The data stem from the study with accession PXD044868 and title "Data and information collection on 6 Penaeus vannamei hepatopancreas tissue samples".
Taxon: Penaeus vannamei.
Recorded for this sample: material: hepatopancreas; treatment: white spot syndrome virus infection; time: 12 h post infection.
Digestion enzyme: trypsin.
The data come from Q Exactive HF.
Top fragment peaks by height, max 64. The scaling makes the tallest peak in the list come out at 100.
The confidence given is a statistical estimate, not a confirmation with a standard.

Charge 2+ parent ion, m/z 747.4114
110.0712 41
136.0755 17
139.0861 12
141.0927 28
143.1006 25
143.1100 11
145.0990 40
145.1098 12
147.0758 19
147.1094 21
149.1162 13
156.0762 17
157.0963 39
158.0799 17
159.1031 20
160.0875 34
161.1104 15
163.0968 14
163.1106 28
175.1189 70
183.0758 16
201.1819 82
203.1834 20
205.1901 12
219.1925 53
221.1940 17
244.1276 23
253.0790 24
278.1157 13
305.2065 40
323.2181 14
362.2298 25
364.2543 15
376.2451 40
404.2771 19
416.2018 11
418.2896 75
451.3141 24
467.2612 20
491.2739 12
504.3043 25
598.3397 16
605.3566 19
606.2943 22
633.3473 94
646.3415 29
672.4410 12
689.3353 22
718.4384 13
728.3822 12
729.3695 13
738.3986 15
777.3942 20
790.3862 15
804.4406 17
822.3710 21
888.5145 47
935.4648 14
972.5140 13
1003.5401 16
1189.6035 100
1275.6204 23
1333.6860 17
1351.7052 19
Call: (itraq8)-GEDSELLGTLR
Estimated probability: 0.99
Modified residues: an iTRAQ 8-plex tag on the N-terminus
Calculated monoisotopic mass: 1492.8040 Da
Share of listed intensity explained: 15%
Bond coverage: 6 of 10
Observed mass: 1492.808 Da
Matched peaks:
y1: 175.12
y6: 672.44
y8: 888.51
y9: 1003.54
b1: 362.23
b2: 491.27
b3: 606.29
b5: 822.37
b6: 935.46
p-H2O²⁺: 738.40